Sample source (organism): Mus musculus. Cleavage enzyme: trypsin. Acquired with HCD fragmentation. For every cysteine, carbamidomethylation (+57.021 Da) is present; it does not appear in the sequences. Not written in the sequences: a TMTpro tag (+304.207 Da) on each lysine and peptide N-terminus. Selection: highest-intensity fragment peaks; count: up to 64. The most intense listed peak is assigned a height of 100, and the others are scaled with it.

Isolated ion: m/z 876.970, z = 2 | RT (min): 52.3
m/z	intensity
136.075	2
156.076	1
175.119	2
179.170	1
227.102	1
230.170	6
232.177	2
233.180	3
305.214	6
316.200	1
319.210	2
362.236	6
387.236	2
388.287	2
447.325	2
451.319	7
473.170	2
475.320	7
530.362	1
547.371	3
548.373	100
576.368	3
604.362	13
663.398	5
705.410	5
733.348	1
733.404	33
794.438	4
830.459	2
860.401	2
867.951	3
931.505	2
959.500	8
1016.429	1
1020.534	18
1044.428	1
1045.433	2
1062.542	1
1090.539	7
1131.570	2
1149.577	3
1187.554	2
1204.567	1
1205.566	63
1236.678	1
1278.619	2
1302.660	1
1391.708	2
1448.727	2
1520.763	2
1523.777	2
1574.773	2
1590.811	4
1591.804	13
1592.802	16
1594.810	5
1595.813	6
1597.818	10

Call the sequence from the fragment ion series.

With m/z 876.970 and charge 2+, the precursor has a neutral mass of 1751.925 Da.

y series (read from the C-terminus; start 19.018, water plus a proton):
y1 451.319: +432.301 = K(+304.21)
y2 548.373: +97.054 = P
y3 663.398: +115.025 = D
y4 794.438: +131.040 = M
y6 1020.534: +226.096 = perhaps E + P (order unknown)
y7 1149.577: +129.043 = E
y8 1278.619: +129.042 = E
y9 1391.708: +113.089 = L/I
MH+ minus the last y ion: 361.22 = G with the terminal +304.21

b-ion series, N-terminus onward, starting at 1.007 (a proton):
b1 362.236: +361.229 = G with the terminal +304.21
b2 475.320: +113.084 = L/I
b3 604.362: +129.042 = E
b4 733.404: +129.042 = E
b5 830.459: +97.055 = P
b6 959.500: +129.041 = E
b7 1090.539: +131.039 = M
b8 1205.566: +115.027 = D
MH+ less water exceeds the last b ion by 529.36, corresponding to perhaps K(+304.21) + P (order unknown)

Assigned peptide GLEEPEMDPK, theoretical mass 1751.926 Da. The mass differences alone cannot distinguish L from I.

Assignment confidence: 99%
Fragment annotation: 451.32 -> y1 | 548.37 -> y2 | 663.40 -> y3 | 794.44 -> y4 | 1020.53 -> y6 | 1149.58 -> y7 | 1278.62 -> y8 | 1391.71 -> y9 | 362.24 -> b1 | 475.32 -> b2 | 604.36 -> b3 | 733.40 -> b4 | 830.46 -> b5 | 959.50 -> b6 | 1090.54 -> b7 | 1205.57 -> b8 | 530.36 -> y2-H2O | 1131.57 -> y7-H2O | 1187.55 -> b8-H2O | 447.33 -> a2 | 576.37 -> a3 | 705.41 -> a4 | 931.51 -> a6 | 1062.54 -> a7 | 227.10 -> int EP | 473.17 -> int PEMD | 305.21 -> intact tag